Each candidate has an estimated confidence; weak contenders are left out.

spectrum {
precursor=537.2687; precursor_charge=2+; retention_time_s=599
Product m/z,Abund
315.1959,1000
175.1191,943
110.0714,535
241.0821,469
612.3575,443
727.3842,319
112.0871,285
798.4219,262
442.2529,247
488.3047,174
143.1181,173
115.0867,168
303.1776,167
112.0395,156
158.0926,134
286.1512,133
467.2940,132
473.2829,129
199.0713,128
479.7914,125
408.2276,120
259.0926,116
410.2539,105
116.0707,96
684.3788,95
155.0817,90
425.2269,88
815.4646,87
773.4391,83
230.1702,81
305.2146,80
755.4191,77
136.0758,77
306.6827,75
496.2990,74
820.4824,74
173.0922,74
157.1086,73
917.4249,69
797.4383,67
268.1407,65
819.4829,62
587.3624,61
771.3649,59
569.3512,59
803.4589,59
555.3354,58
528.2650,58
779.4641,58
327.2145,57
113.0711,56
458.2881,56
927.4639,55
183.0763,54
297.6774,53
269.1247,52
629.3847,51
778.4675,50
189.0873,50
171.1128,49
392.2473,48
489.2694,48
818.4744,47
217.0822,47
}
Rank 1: (ac)-SEADGLRQR
ID confidence: secure
Alternatives: none found
Modified residues: acetylation on the N-terminus; Calculated mass: 1072.5261 Da; Precursor error: -3.1 ppm; Matched intensity: 59%; Bond coverage: 4 of 8; Source protein: Adipocyte plasma membrane-associated protein (APMAP, Q9HDC9); Stretches of unproven order: S1-E2, A3-D4, G5-R7
Fragment annotation: 112.0871 = Imm-R-NH3, 143.1181 = internal GL-CO, 157.1086 = y1-H2O, 158.0926 = y1-NH3, 171.1128 = internal GL, 175.1191 = y1, 241.0821 = b2-H2O, 259.0926 = b2, 286.1512 = y2-NH3, 303.1776 = y2, 306.6827 = y5-NH3^2, 315.1959 = y5^2, 327.2145 = internal GLR, 408.2276 = y7^2, 442.2529 = y3-NH3, 528.2650 = precursor-H2O^2, 555.3354 = y4-NH3, 612.3575 = y5-NH3, 629.3847 = y5, 727.3842 = y6-NH3, 771.3649 = b7, 797.4383 = y7-H2O, 798.4219 = y7-NH3, 927.4639 = y8-NH3

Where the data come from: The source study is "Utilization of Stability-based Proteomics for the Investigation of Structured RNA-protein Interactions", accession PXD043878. Organism: Homo sapiens. Recorded for this sample: strain: LNCaP; material: nuclear lysate. Digestion was done with trypsin. Precursors were fragmented using HCD; instrument: Orbitrap Exploris 480.